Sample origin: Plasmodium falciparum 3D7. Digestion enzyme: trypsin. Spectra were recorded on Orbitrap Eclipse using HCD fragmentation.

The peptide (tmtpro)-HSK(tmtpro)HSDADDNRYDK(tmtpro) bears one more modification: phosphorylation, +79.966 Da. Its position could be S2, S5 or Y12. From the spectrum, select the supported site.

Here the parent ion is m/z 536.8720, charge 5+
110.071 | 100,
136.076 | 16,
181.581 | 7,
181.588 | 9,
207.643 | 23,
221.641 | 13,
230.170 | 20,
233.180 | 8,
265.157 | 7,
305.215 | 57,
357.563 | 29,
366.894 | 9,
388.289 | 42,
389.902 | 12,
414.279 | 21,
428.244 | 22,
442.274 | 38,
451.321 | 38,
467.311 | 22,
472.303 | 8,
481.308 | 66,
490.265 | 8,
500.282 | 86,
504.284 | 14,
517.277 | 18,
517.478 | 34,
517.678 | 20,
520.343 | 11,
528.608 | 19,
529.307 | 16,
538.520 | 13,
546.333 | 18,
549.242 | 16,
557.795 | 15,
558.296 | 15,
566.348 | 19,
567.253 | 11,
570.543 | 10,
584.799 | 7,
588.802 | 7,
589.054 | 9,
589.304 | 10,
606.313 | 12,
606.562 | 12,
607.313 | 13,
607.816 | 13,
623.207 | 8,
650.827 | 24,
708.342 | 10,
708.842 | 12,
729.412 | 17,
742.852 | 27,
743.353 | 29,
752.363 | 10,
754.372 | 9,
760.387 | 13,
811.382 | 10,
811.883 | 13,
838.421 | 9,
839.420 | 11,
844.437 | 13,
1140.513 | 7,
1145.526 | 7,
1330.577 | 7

S5 accounts for b4(3+) at 366.894, b3(2+) at 481.308 and b2 at 529.307, which S2 cannot do. The ions y5(2+) at 500.282, y8(2+) at 650.827 and y3 at 729.412 fit S5 and not Y12. So it is S5: (tmtpro)-HSK(tmtpro)HS(ph)DADDNRYDK(tmtpro).

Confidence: 99%
Peak annotations:
imm(H): 110.071
imm(Y): 136.076
b1(2+): 221.641
b2(2+): 265.157
intact tag: 305.215
b4(3+): 366.894
a1: 414.279
b1: 442.274
y1: 451.321
b3-18(2+): 472.303
b3(2+): 481.308
y5(2+): 500.282
prec-98(5+): 517.277
prec-98(5+) isotope: 517.478
prec-98(5+) 2nd isotope: 517.678
int. SK(tmtpro): 520.343
b2: 529.307
int. DNRY: 549.242
y6(2+): 557.795
y6(2+) isotope: 558.296
y2: 566.348
y8(2+): 650.827
y9(2+): 708.342
y9(2+) isotope: 708.842
y3: 729.412
y10-98(2+): 742.852
y10-98(2+) isotope: 743.353
y11-98(2+): 811.382
y11-98(2+) isotope: 811.883